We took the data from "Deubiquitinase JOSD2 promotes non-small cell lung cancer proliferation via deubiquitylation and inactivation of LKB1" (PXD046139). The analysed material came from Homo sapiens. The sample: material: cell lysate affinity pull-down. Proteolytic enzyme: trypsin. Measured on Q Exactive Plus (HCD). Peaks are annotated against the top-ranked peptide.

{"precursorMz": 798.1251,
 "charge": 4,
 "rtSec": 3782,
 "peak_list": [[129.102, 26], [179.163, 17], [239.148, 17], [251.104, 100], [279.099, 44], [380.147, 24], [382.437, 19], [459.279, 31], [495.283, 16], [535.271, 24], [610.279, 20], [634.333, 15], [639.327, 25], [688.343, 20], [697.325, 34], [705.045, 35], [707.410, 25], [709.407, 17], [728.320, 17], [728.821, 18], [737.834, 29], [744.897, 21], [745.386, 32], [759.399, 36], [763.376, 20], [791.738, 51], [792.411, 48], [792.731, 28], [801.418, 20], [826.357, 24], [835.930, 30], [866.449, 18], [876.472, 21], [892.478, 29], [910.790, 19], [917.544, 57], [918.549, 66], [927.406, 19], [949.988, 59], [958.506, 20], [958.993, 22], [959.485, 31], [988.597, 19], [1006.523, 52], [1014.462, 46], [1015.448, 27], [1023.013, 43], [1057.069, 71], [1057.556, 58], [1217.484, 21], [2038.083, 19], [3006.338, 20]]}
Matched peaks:
m/z 949.988: b17-NH3++
m/z 792.411: b14-H2O++
m/z 1023.013: b18++
m/z 697.325: y6
m/z 1015.448: y18++
m/z 129.102: y1-H2O
m/z 639.327: b17+++
m/z 826.357: y7
m/z 380.147: internal-ESY
m/z 744.897: b13++
m/z 958.506: b17++
m/z 801.418: b14++
m/z 688.343: b12++
m/z 610.279: y5
m/z 927.406: y8
Likeliest peptide: KRPNLFASDMQSLIENAEMSTESYDQGK
Confidence: 0.90
Modified residues: none
Calculated mass: 3188.4754 Da
Bonds covered: 10 of 27
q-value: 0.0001
From protein: Nucleolar GTP-binding protein 2 (GNL2, Q13823)
Organism: Homo sapiens
Residues whose order the peaks leave open: K1-M10, Q11-S12, E15-A17, M19-S20, Y24-K28